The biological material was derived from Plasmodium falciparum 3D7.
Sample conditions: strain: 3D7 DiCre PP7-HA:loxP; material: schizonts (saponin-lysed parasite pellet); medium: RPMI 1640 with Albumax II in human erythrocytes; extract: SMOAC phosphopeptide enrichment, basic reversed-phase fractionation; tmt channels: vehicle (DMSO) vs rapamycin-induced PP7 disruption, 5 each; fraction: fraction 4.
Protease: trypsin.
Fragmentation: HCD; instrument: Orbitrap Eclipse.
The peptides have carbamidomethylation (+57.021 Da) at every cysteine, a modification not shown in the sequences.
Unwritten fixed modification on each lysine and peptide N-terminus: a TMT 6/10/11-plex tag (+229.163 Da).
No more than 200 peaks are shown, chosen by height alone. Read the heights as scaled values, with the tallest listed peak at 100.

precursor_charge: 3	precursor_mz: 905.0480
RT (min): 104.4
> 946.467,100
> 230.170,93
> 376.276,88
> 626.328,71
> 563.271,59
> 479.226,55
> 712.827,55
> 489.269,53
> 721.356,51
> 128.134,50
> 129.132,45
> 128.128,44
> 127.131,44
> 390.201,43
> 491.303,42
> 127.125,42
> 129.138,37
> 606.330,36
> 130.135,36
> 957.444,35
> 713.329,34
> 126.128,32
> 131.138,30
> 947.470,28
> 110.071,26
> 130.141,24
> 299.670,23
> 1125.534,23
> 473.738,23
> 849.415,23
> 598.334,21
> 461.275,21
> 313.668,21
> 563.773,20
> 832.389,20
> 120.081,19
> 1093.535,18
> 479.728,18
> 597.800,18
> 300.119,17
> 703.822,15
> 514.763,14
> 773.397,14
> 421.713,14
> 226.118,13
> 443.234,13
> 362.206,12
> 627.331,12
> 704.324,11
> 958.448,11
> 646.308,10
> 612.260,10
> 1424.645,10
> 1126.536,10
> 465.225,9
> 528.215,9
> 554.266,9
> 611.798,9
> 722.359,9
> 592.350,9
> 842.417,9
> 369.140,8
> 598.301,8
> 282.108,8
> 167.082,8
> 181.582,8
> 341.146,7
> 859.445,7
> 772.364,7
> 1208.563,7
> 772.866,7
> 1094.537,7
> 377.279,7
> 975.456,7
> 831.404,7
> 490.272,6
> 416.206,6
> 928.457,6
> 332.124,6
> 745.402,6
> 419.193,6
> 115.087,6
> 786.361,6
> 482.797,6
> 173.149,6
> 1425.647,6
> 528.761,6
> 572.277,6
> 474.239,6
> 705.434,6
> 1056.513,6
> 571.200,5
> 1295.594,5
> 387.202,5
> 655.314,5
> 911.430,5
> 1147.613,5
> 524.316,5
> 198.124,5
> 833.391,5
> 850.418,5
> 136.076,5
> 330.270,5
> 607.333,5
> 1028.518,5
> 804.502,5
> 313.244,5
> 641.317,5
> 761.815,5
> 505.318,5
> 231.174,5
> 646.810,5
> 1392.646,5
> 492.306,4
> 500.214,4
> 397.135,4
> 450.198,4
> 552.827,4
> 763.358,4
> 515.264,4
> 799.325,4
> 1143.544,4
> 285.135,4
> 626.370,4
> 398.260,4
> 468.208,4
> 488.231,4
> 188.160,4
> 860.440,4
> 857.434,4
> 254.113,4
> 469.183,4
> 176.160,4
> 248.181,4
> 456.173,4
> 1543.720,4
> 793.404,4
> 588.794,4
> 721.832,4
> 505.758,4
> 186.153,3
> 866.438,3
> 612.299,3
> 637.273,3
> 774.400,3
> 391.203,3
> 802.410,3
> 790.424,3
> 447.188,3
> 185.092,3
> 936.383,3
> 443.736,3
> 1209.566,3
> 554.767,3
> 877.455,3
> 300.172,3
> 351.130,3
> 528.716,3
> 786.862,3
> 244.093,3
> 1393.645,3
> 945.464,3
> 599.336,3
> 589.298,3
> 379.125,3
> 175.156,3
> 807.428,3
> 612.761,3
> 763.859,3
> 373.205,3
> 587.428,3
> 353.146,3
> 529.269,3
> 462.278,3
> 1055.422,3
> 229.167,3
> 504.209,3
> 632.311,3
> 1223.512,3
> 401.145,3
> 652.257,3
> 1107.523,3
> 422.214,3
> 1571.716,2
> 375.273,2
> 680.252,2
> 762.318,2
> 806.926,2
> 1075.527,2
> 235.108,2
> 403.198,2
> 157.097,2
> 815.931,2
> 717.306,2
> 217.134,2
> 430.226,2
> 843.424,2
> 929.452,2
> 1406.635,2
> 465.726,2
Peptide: CVHFS(ph)DVS(ph)PSDFPQDDDK
Certainty: near certain, 98%
PTMs: phosphorylation on S5 and phosphorylation on S8
Chemical formula: C105[13C]8H169N25[15N]2O44P2S
Matched intensity: 70%
Bonds covered: 15 of 17
Protein's organism: Plasmodium falciparum
Observed mass: 2712.122 Da
Order not shown by the fragments: S5-D6, V7-S8
Marked peaks:
immonium H 110.071
immonium F 120.081
reporter 126.128
reporter 127.125
reporter 127.131
reporter 128.128
reporter 128.134
reporter 129.132
reporter 129.138
reporter 130.135
reporter 130.141
reporter 131.138
internal PS-28 157.097
internal PS-18 167.082
internal PS 185.092
internal PQ-28 198.124
internal PQ 226.118
intact tag 230.170
intact tag iso1 231.174
internal QD 244.093
internal PSD-18 282.108
internal HF 285.135
internal PSD 300.119
b3^2 313.668
internal PQD 341.146
a1 362.206
y1 376.276
y1 iso1 377.279
b4^2 387.202
b1 390.201
b1 iso1 391.203
y5-18^2 416.206
b5-98^2 421.713
b5-98^2 iso1 422.214
internal PSDF 447.188
internal PQDD 456.173
a2 461.275
a2 iso1 462.278
y6-17^2 465.225
y6-17^2 iso1 465.726
y6^2 473.738
y6^2 iso1 474.239
b6-98^2 479.226
b6-98^2 iso1 479.728
b2 489.269
b2 iso1 490.272
y2 491.303
y2 iso1 492.306
b6^2 528.215
b6^2 iso1 528.716
b7-98^2 528.761
internal PQDDD 571.200
a3 598.334
a3 iso1 599.336
y3 606.330
y3 iso1 607.333
b8-98^2 612.260
b8-98^2 iso1 612.761
b3 626.328
b3 iso1 627.331
y4 721.356
y4 iso1 722.359
a4 745.402
b11-98^2 761.815
b11-98^2 iso1 762.318
b4 773.397
b4 iso1 774.400
y5-18 831.404
y5-17 832.389
y5-17 iso1 833.391
b5-98 842.417
b5-98 iso1 843.424
y5 849.415
y5 iso1 850.418
y6-18 928.457
y6 946.467
y6 iso1 947.470
b6-98 957.444
b6-98 iso1 958.448
b6 1055.422
b7-98 1056.513
y7-18 1075.527
y7 1093.535
y7 iso1 1094.537
y8 1208.563
y8 iso1 1209.566
b8-98 1223.512
y9 1295.594
y10 1392.646
y10 iso1 1393.645